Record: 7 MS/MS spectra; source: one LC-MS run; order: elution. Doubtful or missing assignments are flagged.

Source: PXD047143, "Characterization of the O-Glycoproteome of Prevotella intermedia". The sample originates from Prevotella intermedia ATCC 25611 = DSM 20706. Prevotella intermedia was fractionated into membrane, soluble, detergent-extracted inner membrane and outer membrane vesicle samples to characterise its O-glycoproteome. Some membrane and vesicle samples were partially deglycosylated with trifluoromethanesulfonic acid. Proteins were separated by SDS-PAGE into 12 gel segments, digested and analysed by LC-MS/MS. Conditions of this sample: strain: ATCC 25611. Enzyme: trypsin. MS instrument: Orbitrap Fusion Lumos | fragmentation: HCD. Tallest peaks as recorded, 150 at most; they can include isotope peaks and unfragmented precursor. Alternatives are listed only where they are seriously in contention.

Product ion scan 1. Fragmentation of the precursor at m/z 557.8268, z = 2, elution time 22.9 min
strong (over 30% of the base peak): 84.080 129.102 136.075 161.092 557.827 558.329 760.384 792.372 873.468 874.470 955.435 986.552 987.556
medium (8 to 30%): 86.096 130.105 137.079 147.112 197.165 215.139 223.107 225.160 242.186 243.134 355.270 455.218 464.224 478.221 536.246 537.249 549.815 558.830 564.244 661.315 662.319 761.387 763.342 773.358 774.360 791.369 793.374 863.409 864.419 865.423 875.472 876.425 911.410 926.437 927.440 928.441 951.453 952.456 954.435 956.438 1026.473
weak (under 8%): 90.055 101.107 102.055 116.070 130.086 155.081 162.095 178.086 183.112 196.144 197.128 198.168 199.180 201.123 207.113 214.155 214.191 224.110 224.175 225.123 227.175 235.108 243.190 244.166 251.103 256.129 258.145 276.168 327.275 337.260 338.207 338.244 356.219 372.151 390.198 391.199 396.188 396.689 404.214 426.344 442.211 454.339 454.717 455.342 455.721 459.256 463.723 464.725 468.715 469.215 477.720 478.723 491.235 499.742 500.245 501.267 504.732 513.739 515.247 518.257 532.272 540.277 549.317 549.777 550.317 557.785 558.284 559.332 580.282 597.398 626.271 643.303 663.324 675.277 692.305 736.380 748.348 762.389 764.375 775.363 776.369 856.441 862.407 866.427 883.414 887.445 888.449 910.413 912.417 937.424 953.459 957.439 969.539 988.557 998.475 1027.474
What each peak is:
K-NH3 immonium: 84.08
L/I immonium: 86.10
a1: 101.11
E immonium: 102.06
y1-H2O: 129.10
y1-NH3: 130.09
y1-H2O iso1: 130.11
y1: 147.11
a2: 214.19
b2-H2O: 224.18
b2-NH3: 225.16
b2: 242.19
b2 iso1: 243.19
a3: 327.28
b3-H2O: 337.26
b3-NH3: 338.24
b3: 355.27
int EQN: 372.15
y3: 404.21
a4: 426.34
b4: 454.34
b4 iso1: 455.34
y4-NH3: 515.25
y4: 532.27
p-NH3^2+: 549.32
p^2+: 557.83
y5-H2O: 643.30
y5: 661.32
y5 iso1: 662.32
y5 iso2: 663.32
y6: 760.38
y6 iso1: 761.39
y6 iso2: 762.39
y7-NH3: 856.44
y7: 873.47
y7 iso1: 874.47
y7 iso2: 875.47
y8: 986.55
y8 iso1: 987.56
y8 iso2: 988.56
Possible peptides:
1. KLLVEQNE[+14.0157]K: low, 40%
2. KLLVE[+14.0157]QNEK: very low, 35%
These differ only in where the modification sits.

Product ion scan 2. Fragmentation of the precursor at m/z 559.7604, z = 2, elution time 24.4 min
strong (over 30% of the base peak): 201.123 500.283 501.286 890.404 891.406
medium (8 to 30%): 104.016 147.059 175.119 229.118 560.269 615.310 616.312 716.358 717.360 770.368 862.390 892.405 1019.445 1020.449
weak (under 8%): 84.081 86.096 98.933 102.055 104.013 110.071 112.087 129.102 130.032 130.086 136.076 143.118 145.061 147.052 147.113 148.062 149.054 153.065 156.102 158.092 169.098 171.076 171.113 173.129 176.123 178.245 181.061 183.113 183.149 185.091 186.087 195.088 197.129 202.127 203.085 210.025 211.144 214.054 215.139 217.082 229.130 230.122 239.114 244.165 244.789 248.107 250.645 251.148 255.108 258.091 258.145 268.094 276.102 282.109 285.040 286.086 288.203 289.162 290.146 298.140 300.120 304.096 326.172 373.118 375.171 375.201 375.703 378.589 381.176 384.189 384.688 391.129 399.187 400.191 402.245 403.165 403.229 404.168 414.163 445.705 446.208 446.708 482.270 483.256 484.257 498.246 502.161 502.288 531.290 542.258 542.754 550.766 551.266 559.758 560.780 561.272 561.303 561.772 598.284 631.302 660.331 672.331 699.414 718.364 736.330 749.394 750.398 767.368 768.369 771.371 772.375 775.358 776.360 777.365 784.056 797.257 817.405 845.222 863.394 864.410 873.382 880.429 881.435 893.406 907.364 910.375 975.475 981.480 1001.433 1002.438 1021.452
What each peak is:
L/I immonium: 86.10
E immonium: 102.06
R-NH3 immonium: 112.09
y1-NH3: 158.09
y1: 175.12
y1 iso1: 176.12
int PI-CO: 183.15
a2: 201.12
a2 iso1: 202.13
int PI: 211.14
int TD: 217.08
b2: 229.12
b2 iso1: 230.12
int C[+71.0371]T-CO: 248.11
y4^2+: 250.65
y4^2+ iso1: 251.15
int C[+71.0371]T-H2O: 258.09
int C[+71.0371]T: 276.10
int EC[+71.0371]-H2O: 286.09
y2: 290.15
int EC[+71.0371]: 304.10
int DPI: 326.17
int C[+71.0371]TD-H2O: 373.12
a3: 375.17
int C[+71.0371]TD: 391.13
b3: 403.17
y3: 403.23
b3 iso1: 404.17
y7^2+: 445.71
y7^2+ iso1: 446.21
y7^2+ iso2: 446.71
y4-H2O: 482.27
y4-NH3: 483.26
y4-NH3 iso1: 484.26
y4: 500.28
y4 iso1: 501.29
y4 iso2: 502.29
p^2+: 559.76
y5-NH3: 598.28
y5: 615.31
y5 iso1: 616.31
y6: 716.36
y6 iso1: 717.36
y6 iso2: 718.36
y7-NH3: 873.38
y7: 890.40
y7 iso1: 891.41
y7 iso2: 892.41
y7 iso3: 893.41
y8-H2O: 1001.43
y8-H2O iso1: 1002.44
y8: 1019.45
y8 iso1: 1020.45
y8 iso2: 1021.45
Possible peptides:
1. VEC[+71.0371]TDPIDR: high, 90%

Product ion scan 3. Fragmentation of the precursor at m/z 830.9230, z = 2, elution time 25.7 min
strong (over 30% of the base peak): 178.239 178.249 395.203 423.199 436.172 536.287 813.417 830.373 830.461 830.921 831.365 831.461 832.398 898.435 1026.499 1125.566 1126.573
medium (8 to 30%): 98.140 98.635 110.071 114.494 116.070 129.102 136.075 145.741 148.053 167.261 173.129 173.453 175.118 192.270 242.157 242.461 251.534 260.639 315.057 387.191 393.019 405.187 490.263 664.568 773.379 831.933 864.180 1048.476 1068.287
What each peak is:
H immonium: 110.07
y1: 175.12
a4: 395.20
b4-H2O: 405.19
b4: 423.20
y4: 490.26
b5: 536.29
p^2+: 830.92
y8: 898.44
y9: 1026.50
y10: 1125.57
y10 iso1: 1126.57
Possible peptides:
1. LDGHIVQGHVDE[+14.0157]TAR: low, 40%

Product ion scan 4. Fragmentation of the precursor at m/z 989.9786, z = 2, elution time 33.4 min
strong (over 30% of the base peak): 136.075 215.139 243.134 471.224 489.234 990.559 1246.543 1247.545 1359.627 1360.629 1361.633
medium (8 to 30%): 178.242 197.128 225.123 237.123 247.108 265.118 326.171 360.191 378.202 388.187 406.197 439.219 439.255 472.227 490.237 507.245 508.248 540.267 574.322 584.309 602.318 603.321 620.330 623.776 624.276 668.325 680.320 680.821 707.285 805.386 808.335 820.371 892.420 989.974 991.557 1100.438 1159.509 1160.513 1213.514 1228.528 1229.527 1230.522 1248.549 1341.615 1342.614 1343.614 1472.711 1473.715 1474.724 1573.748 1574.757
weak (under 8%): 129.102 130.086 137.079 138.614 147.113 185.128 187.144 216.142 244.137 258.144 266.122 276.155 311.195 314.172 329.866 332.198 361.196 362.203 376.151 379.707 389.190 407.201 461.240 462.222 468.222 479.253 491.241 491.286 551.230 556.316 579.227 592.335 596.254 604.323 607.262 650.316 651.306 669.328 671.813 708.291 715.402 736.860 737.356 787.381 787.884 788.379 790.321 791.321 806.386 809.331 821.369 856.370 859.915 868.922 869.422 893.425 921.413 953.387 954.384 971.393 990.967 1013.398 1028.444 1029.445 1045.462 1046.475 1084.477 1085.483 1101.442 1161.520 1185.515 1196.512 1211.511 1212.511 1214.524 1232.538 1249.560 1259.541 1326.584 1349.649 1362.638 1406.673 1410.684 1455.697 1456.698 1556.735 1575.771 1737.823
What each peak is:
y1-H2O: 129.10
y1-NH3: 130.09
Y immonium: 136.08
Y immonium iso1: 137.08
y1: 147.11
a2: 215.14
a2 iso1: 216.14
b2-H2O: 225.12
int YT-CO: 237.12
b2: 243.13
b2 iso1: 244.14
int YT-H2O: 247.11
y2-H2O: 258.14
int YT: 265.12
int HQ: 266.12
y2: 276.16
a3: 378.20
b3-H2O: 388.19
b3-H2O iso1: 389.19
b3: 406.20
b3 iso1: 407.20
y3: 439.22
int ISNH[+15.9949]: 468.22
a4: 479.25
b4-H2O: 489.23
b4-H2O iso1: 490.24
b4-H2O iso2: 491.24
int LYTI: 491.29
b4: 507.25
b4 iso1: 508.25
y4: 540.27
a5: 592.34
b5-H2O: 602.32
b5-H2O iso1: 603.32
b5-H2O iso2: 604.32
b5: 620.33
y10^2+: 623.78
y10^2+ iso1: 624.28
y5-H2O: 650.32
y5: 668.33
y5 iso1: 669.33
y11^2+: 680.32
y11^2+ iso1: 680.82
b6-H2O: 715.40
y12^2+: 736.86
y12^2+ iso1: 737.36
y13^2+: 787.38
y13^2+ iso1: 787.88
y13^2+ iso2: 788.38
y6: 805.39
y6 iso1: 806.39
y14-H2O^2+: 859.92
y14^2+: 868.92
y14^2+ iso1: 869.42
y7: 892.42
y7 iso1: 893.43
p^2+: 989.97
y8-NH3: 1028.44
y8-NH3 iso1: 1029.45
y8: 1045.46
y9: 1159.51
y9 iso1: 1160.51
y9 iso2: 1161.52
y10-H2O: 1228.53
y10-NH3: 1229.53
y10-NH3 iso1: 1230.52
y10: 1246.54
y10 iso1: 1247.55
y10 iso2: 1248.55
y10 iso3: 1249.56
y11-H2O: 1341.62
y11: 1359.63
y11 iso1: 1360.63
y11 iso2: 1361.63
y11 iso3: 1362.64
y12-NH3: 1455.70
y12-NH3 iso1: 1456.70
y12: 1472.71
y12 iso1: 1473.72
y12 iso2: 1474.72
y13-NH3: 1556.74
y13: 1573.75
y13 iso1: 1574.76
y13 iso2: 1575.77
Possible peptides:
1. ELYTIISNH[+15.9949]SHQTYEK: high, 90%

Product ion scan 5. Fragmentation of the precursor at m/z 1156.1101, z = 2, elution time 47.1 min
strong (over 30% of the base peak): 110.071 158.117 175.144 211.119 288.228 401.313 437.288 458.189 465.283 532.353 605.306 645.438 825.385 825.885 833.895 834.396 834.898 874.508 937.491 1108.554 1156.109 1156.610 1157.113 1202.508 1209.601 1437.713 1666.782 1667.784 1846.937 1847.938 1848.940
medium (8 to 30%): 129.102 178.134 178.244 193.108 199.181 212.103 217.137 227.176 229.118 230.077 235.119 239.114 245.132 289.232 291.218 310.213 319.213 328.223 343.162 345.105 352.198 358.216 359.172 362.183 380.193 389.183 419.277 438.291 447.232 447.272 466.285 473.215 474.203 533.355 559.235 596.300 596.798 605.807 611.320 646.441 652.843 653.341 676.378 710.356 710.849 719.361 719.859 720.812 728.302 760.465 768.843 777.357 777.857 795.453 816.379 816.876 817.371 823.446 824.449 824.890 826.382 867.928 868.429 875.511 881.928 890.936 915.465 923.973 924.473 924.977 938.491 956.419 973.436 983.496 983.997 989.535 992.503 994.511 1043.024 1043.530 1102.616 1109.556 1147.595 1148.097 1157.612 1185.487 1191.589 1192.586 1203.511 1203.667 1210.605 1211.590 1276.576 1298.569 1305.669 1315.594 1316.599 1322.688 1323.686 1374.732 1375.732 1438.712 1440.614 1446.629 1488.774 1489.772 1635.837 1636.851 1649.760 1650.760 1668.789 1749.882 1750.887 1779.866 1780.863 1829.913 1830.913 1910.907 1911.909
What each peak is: none made
Possible peptides: no confident match

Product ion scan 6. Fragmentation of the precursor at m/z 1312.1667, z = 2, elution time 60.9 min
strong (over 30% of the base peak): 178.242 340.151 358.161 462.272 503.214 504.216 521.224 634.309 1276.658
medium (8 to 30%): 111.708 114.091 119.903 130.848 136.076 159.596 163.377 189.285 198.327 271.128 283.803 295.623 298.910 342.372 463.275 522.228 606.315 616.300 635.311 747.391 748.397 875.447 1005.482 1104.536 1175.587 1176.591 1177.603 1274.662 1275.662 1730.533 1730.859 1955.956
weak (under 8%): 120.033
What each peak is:
a1: 114.09
Y immonium: 136.08
b2: 271.13
b3-H2O: 340.15
b3: 358.16
y4: 462.27
y4 iso1: 463.28
b4-H2O: 503.21
b4: 521.22
b4 iso1: 522.23
a5: 606.32
b5-H2O: 616.30
b5: 634.31
b5 iso1: 635.31
b6: 747.39
b6 iso1: 748.40
y9: 1005.48
y11: 1175.59
y12: 1274.66
y12 iso1: 1275.66
Possible peptides:
1. [+42.0106]-VESYLLFNNNLVAVMSSTHPFAK: low, 40%

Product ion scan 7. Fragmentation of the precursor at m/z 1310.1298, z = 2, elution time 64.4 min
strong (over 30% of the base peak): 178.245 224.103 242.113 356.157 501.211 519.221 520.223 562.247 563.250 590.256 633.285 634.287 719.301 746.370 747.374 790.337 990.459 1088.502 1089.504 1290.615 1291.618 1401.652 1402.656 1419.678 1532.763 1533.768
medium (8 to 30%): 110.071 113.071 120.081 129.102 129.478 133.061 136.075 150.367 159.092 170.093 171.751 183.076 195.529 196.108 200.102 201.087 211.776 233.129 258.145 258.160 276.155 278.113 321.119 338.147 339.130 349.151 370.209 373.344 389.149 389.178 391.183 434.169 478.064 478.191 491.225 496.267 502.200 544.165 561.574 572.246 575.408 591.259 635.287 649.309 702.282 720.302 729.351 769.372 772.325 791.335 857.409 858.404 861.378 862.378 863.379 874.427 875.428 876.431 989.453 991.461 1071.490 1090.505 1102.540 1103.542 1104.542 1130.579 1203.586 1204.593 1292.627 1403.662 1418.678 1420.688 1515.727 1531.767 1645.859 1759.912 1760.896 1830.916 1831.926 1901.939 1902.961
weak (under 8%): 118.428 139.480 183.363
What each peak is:
y1-H2O: 129.10
Y immonium: 136.08
int AE-H2O: 183.08
int AE: 201.09
b2-H2O: 224.10
b2: 242.11
y2-H2O: 258.15
y2: 276.16
int NY: 278.11
b3-H2O: 338.15
b3-NH3: 339.13
int NYA: 349.15
b3: 356.16
int AANL: 370.21
y3: 391.18
int NYAE: 478.19
a4: 491.23
b4-H2O: 501.21
b4: 519.22
b4 iso1: 520.22
y5: 562.25
y5 iso1: 563.25
b5-H2O: 572.25
b5: 590.26
b5 iso1: 591.26
y6: 633.29
y6 iso1: 634.29
y6 iso2: 635.29
b6: 719.30
b6 iso1: 720.30
y7: 746.37
y7 iso1: 747.37
b7-H2O: 772.33
b7: 790.34
b7 iso1: 791.34
y8-NH3: 857.41
b8: 861.38
b8 iso1: 862.38
y8: 874.43
y8 iso1: 875.43
y8 iso2: 876.43
y9: 989.45
b10: 1088.50
b10 iso1: 1089.50
b10 iso2: 1090.51
y10: 1102.54
y10 iso1: 1103.54
y10 iso2: 1104.54
y11: 1203.59
y11 iso1: 1204.59
y12: 1290.62
y12 iso1: 1291.62
y12 iso2: 1292.63
y13-NH3: 1401.65
y13-NH3 iso1: 1402.66
y13-NH3 iso2: 1403.66
y13: 1418.68
y13 iso1: 1419.68
y13 iso2: 1420.69
y14: 1531.77
y14 iso1: 1532.76
y14 iso2: 1533.77
Possible peptides:
1. [+42.0106]-AQNYAEAANLLQSTLDQLAGNDEK: moderate, 80%